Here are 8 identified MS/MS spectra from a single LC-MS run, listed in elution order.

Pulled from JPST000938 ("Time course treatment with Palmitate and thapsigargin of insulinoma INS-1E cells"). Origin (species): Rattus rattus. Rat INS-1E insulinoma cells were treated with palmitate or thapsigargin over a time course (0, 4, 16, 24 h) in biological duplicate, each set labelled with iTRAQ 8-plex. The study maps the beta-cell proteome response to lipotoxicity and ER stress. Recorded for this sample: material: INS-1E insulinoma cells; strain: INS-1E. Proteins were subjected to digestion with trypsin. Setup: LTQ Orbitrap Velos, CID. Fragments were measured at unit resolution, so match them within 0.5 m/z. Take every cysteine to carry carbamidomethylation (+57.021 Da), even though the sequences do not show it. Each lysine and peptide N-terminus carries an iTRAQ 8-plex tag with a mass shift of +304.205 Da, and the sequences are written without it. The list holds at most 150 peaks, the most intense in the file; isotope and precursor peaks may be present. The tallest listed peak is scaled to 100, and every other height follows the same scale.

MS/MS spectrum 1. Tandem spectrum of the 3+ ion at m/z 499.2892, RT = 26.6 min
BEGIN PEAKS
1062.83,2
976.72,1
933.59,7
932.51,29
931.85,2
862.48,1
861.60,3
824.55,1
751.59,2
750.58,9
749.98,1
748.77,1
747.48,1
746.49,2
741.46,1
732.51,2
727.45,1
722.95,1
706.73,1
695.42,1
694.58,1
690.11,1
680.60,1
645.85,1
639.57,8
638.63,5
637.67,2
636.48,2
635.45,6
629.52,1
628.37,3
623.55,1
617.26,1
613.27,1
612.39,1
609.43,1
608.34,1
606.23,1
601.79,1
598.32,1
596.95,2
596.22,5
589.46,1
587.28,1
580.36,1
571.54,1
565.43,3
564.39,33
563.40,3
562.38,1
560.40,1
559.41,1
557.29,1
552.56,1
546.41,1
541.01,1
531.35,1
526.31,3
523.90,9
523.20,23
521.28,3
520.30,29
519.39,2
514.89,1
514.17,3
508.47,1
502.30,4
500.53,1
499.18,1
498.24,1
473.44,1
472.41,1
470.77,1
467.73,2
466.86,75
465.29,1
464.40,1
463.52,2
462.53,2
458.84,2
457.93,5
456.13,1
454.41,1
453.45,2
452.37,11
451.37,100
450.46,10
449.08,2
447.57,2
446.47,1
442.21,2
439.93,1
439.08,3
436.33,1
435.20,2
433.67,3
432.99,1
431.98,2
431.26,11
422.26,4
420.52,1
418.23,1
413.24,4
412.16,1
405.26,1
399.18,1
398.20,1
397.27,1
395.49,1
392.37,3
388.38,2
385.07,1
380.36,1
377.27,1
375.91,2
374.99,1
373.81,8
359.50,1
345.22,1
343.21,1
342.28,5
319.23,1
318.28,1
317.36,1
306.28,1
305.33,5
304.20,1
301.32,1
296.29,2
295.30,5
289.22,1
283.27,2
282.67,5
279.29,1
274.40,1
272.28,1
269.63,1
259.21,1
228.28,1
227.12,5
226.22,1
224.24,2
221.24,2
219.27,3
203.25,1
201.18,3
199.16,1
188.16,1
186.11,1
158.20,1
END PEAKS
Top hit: SQPEDALK
ID confidence: 99%
Matched intensity: 63%
Bond coverage: 6 of 7
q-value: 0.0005
From protein: Enhancer trap locus 4 (Etl4, A0A8I6GEH8)
Peak labels:
mz,ion
451.37,y1
466.86,b6 2+
564.39,y2
520.30,b2
932.51,b6
523.20,b7 2+
431.26,b5 2+ or y5-H2O 2+
452.37,y1 isotope
750.58,y4
373.81,b4 2+
933.59,b6 isotope
635.45,y3
457.93,b6-H2O 2+
422.26,b5-H2O 2+
502.30,b2-H2O
392.37,b1
521.28,b2 isotope
565.43,y2 isotope
751.59,y4 isotope
636.48,y3 isotope

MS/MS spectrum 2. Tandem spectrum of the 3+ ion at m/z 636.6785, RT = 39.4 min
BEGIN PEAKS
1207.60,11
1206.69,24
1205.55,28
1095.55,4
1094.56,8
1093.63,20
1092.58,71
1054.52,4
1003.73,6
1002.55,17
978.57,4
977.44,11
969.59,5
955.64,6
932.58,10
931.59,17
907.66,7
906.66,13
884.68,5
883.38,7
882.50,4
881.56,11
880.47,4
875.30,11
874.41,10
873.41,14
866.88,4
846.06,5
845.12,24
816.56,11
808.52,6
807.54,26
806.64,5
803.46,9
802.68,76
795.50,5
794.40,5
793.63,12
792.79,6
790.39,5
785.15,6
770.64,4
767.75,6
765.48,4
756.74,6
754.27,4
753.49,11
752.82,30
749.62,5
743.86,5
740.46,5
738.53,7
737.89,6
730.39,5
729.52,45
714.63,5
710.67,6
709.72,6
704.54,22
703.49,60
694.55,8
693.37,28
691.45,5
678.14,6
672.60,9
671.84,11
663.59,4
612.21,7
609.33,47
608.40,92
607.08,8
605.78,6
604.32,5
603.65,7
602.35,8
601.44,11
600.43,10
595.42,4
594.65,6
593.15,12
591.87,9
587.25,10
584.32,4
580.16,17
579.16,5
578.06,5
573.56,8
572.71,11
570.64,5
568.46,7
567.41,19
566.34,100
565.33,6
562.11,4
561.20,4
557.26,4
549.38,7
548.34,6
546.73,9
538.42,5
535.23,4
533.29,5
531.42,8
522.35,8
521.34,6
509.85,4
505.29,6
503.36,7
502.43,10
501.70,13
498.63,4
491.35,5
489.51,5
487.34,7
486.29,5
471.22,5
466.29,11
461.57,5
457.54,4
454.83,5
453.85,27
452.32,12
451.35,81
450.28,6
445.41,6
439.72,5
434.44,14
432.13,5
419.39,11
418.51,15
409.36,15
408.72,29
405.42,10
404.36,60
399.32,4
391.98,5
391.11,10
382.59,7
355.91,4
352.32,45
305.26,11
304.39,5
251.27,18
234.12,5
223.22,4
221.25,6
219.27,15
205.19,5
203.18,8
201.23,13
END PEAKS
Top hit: VSSDNVADLHDK
ID confidence: 99%
Matched intensity: 47%
Bond coverage: 10 of 11
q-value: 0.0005
From protein: Proteasome subunit beta type-5 (Psmb5, P28075)
Peak labels:
mz,ion
566.34,y2
608.40,y8 2+
451.35,y1
1092.58,b8
404.36,b1
703.49,y3
729.52,b11 2+
352.32,y3 2+
752.82,y11 2+
693.37,b4
453.85,b6 2+
807.54,b5
704.54,y3 isotope
1093.63,b8 isotope
567.41,y2 isotope
1002.55,y6
931.59,y5
906.66,b6
452.32,y1 isotope
466.29,y5 2+
816.56,y4
671.84,b10 2+
405.42,b1 isotope
932.58,y5 isotope
546.73,b8 2+
694.55,b4 isotope
907.66,b6 isotope
1003.73,y6 isotope
548.34,y2-H2O
808.52,b5 isotope
790.39,b5-NH3
491.35,b2

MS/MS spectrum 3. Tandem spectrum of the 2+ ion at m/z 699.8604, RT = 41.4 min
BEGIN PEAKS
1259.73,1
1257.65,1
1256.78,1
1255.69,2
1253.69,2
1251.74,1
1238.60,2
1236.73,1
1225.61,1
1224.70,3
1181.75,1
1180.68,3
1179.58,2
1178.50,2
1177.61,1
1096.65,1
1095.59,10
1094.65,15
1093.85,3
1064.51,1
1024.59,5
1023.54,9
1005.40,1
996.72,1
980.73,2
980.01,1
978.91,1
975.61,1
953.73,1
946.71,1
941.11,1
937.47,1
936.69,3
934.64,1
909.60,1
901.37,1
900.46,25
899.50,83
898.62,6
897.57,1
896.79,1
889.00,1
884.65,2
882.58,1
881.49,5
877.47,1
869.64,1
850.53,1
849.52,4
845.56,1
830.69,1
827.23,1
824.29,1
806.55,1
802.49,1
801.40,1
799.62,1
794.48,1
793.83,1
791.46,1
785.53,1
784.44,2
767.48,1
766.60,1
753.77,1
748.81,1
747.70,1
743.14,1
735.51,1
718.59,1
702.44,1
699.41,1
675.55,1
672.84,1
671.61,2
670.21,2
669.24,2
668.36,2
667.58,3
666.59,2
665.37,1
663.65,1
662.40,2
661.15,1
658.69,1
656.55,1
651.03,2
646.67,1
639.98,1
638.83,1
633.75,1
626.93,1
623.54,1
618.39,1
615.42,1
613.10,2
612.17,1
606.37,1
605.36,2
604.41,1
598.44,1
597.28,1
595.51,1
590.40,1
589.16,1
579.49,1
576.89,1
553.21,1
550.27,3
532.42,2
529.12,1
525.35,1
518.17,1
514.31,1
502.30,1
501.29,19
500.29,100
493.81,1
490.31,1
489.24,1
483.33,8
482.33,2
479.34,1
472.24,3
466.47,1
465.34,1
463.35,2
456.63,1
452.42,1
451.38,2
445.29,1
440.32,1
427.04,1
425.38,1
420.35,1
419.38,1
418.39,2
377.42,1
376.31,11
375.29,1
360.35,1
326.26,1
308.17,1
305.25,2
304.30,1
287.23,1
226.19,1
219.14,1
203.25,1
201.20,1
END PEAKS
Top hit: ASSFSDPVER
ID confidence: 99%
Matched intensity: 61%
Bond coverage: 6 of 9
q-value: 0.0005
From protein: Oxysterol-binding protein-related protein 1 (Osbpl1a, Q8K4M9)
Peak labels:
mz,ion
500.29,y4
899.50,b6
900.46,b6 isotope
501.29,y4 isotope
376.31,b1
1023.54,y9
483.33,y4-NH3
881.49,b6-H2O
1024.59,y9 isotope
849.52,y7
1224.70,b9
550.27,b3
463.35,b2
784.44,b5
482.33,y4-H2O
882.58,b6-H2O isotope
1225.61,b9 isotope
377.42,b1 isotope
850.53,y7 isotope
785.53,b5 isotope

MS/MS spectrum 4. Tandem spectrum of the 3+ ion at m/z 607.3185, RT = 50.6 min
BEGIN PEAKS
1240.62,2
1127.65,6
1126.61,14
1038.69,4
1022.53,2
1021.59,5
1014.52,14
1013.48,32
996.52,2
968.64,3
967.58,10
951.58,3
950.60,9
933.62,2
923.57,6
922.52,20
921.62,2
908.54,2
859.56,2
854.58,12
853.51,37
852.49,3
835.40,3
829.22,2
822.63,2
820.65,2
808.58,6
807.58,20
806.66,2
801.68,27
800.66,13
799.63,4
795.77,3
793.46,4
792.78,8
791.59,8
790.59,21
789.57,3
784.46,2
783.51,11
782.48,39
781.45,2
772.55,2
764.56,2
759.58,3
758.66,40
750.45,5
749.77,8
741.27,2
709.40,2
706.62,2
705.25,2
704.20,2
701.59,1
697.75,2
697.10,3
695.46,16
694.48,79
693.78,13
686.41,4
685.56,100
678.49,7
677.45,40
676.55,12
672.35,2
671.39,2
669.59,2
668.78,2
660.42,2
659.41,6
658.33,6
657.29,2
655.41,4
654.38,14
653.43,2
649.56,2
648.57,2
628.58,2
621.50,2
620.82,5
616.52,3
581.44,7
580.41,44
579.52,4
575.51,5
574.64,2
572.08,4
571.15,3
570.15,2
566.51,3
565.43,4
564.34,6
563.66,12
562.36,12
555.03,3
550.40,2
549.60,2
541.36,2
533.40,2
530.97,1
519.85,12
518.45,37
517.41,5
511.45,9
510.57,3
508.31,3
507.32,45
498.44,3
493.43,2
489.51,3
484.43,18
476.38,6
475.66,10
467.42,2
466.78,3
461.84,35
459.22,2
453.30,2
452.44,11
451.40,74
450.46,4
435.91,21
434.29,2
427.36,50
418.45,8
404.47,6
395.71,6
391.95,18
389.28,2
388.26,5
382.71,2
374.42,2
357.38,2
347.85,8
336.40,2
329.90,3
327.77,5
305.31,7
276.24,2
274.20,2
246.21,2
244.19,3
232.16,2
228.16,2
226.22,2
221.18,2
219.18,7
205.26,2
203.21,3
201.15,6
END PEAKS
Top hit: SDFQACLNEK
ID confidence: 99%
Matched intensity: 60%
Bond coverage: 7 of 9
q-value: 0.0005
From protein: Iron-responsive element-binding protein 2 (Ireb2, Q62751)
Peak labels:
mz,ion
685.56,b9 2+
694.48,y3
451.40,y1
427.36,b5 2+
507.32,b2 or b6 2+
580.41,y2
677.45,y3-NH3
782.48,b4
853.51,b5
1013.48,b6
790.59,y4-NH3
807.58,y4
484.43,y5 2+
391.95,b4 2+
695.46,y3 isotope
1126.61,b7
654.38,b3
1014.52,b6 isotope
519.85,y6 2+
854.58,b5 isotope
563.66,b7 2+
562.36,y2-H2O
783.51,b4 isotope
452.44,y1 isotope
967.58,y5
791.59,y4-NH3 isotope
418.45,b5-H2O 2+
678.49,y3-NH3 isotope
581.44,y2 isotope
1127.65,b7 isotope
808.58,y4 isotope
620.82,b8 2+
1038.69,y6
655.41,b3 isotope
789.57,y4-H2O
968.64,y5 isotope

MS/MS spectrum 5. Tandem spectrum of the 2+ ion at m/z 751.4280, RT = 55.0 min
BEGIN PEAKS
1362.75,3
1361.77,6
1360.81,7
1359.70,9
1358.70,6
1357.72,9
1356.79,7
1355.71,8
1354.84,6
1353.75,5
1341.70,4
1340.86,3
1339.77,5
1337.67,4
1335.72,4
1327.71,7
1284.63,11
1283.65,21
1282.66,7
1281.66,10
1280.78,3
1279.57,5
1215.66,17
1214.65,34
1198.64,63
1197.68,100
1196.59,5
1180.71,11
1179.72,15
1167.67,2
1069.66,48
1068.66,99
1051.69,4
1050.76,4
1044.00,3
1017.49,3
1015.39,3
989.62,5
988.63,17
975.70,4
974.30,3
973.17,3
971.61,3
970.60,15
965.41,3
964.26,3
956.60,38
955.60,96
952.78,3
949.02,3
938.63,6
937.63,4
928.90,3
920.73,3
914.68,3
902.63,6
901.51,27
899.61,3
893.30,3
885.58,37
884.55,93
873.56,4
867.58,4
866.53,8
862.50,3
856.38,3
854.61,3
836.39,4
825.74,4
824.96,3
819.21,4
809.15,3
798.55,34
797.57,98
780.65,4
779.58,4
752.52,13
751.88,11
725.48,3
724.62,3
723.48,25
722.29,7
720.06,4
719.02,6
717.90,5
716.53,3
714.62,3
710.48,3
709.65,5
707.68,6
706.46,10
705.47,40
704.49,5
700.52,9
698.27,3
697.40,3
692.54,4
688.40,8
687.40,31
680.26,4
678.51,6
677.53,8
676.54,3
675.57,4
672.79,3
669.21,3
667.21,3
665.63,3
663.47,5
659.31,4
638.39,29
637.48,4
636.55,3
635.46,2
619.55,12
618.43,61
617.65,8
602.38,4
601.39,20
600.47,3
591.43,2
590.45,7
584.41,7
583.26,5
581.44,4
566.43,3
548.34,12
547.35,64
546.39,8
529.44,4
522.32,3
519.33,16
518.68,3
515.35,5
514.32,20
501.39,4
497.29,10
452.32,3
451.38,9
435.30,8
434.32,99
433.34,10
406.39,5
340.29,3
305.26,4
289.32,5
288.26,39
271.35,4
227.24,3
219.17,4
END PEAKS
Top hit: ELASPVSPELR
ID confidence: 99%
Matched intensity: 62%
Bond coverage: 9 of 10
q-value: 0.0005
Peak labels:
mz,ion
1068.66,y10
434.32,b1
797.57,y7
955.60,y9
884.55,y8
547.35,b2
618.43,b3
1069.66,y10 isotope
705.47,b4
288.26,y2
956.60,y9 isotope
885.58,y8 isotope
798.55,y7 isotope
1214.65,b9
687.40,b4-H2O
901.51,b6
514.32,y4
601.39,y5
1215.66,b9 isotope
988.63,b7
519.33,a2
970.60,b7-H2O
619.55,b3 isotope
548.34,b2 isotope
706.46,b4 isotope
497.29,y4-NH3
700.52,y6
677.53,a4
866.53,y8-H2O
435.30,b1 isotope
688.40,b4-H2O isotope
1327.71,b10
590.45,a3
584.41,y5-NH3
902.63,b6 isotope
989.62,b7 isotope
515.35,y4 isotope
406.39,a1
602.38,y5 isotope
529.44,b2-H2O
600.47,b3-H2O
971.61,b7-H2O isotope

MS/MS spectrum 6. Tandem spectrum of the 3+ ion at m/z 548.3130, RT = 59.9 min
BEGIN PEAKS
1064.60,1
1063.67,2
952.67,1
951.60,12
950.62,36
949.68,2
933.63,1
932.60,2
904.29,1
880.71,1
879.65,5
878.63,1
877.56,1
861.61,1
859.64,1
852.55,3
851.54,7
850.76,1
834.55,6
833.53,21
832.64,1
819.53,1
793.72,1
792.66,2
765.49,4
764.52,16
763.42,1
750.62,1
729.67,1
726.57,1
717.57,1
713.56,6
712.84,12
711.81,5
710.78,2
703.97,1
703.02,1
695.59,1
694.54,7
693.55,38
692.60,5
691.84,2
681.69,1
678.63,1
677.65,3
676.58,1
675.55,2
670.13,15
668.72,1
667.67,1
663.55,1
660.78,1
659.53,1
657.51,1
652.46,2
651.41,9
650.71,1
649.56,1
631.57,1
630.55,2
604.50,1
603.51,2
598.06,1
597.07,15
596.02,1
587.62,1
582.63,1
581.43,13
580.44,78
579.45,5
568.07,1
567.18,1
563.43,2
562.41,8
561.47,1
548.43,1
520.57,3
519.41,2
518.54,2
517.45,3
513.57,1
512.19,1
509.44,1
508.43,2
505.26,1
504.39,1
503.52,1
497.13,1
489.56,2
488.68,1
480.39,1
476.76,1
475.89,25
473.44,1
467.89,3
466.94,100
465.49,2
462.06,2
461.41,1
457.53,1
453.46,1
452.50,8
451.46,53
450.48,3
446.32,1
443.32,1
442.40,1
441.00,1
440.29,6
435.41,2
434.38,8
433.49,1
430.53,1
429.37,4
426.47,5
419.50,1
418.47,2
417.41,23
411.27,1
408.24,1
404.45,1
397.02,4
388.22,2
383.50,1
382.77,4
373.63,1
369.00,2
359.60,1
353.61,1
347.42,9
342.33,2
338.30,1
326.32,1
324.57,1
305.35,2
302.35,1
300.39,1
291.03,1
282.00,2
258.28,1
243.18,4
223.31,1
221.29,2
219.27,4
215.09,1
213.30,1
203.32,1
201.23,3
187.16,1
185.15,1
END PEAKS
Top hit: CDAISVLEK
ID confidence: 99%
Matched intensity: 75%
Bond coverage: 7 of 8
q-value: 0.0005
From protein: Cytoplasmic dynein 1 light intermediate chain 1 (Dync1li1, Q9QXU8)
Peak labels:
mz,ion
466.94,b6-H2O 2+
580.44,y2
451.46,y1
693.55,y3
950.62,b6
475.89,b6 2+
417.41,b5-H2O 2+
833.53,b5-H2O
764.52,b4
597.07,b8 2+
581.43,y2 isotope
951.60,b6 isotope
347.42,y3 2+
651.41,b3
562.41,b2-H2O or y2-H2O
434.38,y1-NH3
452.50,y1 isotope
851.54,b5
694.54,y3 isotope
834.55,b5-H2O isotope
440.29,y5 2+
426.47,b5 2+
879.65,y5
765.49,b4 isotope
382.77,b4 2+
397.02,y4 2+
852.55,b5 isotope
675.55,y3-H2O
1063.67,b7
932.60,b6-H2O
792.66,y4
435.41,y1-NH3 isotope
465.49,b1
652.46,b3 isotope
1064.60,b7 isotope
880.71,y5 isotope
933.63,b6-H2O isotope
793.72,y4 isotope
676.58,y3-H2O isotope

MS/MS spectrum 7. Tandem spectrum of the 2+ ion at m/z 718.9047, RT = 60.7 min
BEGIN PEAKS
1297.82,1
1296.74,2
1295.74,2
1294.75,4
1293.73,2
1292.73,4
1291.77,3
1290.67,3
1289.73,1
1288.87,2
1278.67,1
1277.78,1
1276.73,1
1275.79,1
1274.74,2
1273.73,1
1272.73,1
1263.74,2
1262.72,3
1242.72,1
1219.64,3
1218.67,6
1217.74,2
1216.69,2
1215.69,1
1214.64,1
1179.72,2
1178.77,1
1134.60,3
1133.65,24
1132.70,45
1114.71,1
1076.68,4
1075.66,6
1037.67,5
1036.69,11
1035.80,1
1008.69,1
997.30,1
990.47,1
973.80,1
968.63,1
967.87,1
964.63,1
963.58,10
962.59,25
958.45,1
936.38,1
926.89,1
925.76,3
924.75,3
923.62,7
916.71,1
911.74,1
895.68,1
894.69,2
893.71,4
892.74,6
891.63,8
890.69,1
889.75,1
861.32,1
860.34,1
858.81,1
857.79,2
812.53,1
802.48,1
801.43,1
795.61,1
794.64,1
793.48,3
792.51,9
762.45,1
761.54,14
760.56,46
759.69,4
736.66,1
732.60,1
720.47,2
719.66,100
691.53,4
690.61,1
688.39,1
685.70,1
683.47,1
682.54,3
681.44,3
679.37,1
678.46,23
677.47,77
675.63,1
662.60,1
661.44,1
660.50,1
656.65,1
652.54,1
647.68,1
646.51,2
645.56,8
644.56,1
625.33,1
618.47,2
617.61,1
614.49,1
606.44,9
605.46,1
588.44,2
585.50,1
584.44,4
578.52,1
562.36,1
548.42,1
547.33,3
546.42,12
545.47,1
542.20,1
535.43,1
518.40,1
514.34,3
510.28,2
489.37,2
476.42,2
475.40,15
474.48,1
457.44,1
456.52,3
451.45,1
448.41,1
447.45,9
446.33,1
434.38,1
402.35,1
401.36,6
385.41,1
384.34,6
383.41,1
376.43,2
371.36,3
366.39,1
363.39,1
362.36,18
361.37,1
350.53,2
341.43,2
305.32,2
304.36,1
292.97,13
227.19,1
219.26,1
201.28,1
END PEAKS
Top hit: GIAVDYLPER
ID confidence: 99%
Matched intensity: 49%
Bond coverage: 8 of 9
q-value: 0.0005
From protein: Prolyl 4-hydroxylase subunit alpha-1 (P4ha1, P54001)
Peak labels:
mz,ion
677.47,y5
760.56,b5
962.59,y8
678.46,y5 isotope
362.36,b1
475.40,b2
761.54,b5 isotope
546.42,b3
1036.69,b7
963.58,y8 isotope
792.51,y6
447.45,a2
891.63,y7
645.56,b4
923.62,b6
401.36,y3
384.34,y3-NH3
1075.66,y9
892.74,y7 isotope
1037.67,b7 isotope
1076.68,y9 isotope
1262.72,b9
514.34,y4
924.75,b6 isotope
793.48,y6 isotope
547.33,b3 isotope
476.42,b2 isotope
646.51,b4 isotope
1263.74,b9 isotope
363.39,b1 isotope
402.35,y3 isotope
385.41,y3-NH3 isotope

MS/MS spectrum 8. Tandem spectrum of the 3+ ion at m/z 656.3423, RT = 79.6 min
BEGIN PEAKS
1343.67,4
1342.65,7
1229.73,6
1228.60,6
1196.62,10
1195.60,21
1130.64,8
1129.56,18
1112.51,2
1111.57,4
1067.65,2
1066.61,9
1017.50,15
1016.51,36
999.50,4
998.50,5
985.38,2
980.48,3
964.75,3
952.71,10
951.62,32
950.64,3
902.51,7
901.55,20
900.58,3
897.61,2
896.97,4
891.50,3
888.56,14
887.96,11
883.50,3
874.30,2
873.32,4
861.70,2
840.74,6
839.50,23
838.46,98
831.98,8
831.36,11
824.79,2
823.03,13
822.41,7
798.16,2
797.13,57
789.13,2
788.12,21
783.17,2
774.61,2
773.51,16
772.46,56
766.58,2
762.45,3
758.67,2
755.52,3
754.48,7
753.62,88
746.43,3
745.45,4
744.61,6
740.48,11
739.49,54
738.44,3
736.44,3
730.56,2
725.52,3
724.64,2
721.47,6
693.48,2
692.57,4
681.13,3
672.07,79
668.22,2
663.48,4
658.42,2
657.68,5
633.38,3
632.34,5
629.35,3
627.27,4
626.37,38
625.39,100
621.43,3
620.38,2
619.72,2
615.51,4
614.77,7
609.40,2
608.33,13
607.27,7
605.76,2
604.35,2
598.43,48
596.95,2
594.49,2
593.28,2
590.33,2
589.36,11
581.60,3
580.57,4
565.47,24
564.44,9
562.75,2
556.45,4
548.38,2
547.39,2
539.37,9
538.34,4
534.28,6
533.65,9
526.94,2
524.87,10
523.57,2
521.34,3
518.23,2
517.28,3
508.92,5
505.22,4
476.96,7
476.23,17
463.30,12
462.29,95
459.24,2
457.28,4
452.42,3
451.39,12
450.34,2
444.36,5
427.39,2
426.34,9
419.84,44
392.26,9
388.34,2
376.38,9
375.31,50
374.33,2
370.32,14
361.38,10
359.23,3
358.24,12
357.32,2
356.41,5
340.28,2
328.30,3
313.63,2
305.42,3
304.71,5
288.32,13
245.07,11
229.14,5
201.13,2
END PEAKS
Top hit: SM[Oxidation]SLVLDEFYSSLR
ID confidence: 99%
Matched intensity: 74%
Bond coverage: 11 of 13
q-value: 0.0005
From protein: GPN-loop GTPase (Gpn1, A0A8I6ATM7)
Peak labels:
mz,ion
625.39,y5
838.46,b5
462.29,y4
753.62,b10 2+
672.07,b9 2+
797.13,b11 2+
772.46,y6
739.49,b4
375.31,y3
598.43,b8 2+ or a3
419.84,b5 2+
1016.51,y8
951.62,b6
565.47,y9 2+
839.50,b5 isotope
788.12,b11-H2O 2+
1195.60,b8
901.55,y7
1129.56,y9
773.51,y6 isotope
1017.50,y8 isotope
370.32,b4 2+
608.33,b3-H2O or y5-NH3
288.32,y2
358.24,y3-NH3
463.30,y4 isotope
451.39,y7 2+
887.96,b13-H2O 2+
589.36,b8-H2O 2+
740.48,b4 isotope
952.71,b6 isotope
1196.62,b8 isotope
524.87,b7-H2O 2+
1066.61,b7
392.26,b1
539.37,b2
376.38,y3 isotope
1130.64,y9 isotope
902.51,y7 isotope
1342.65,b9
1228.60,y10
721.47,b4-H2O
1229.73,y10 isotope
444.36,y4-H2O
508.92,y8 2+
1343.67,b9 isotope
521.34,b2-H2O
359.23,y3-NH3 isotope
1067.65,b7 isotope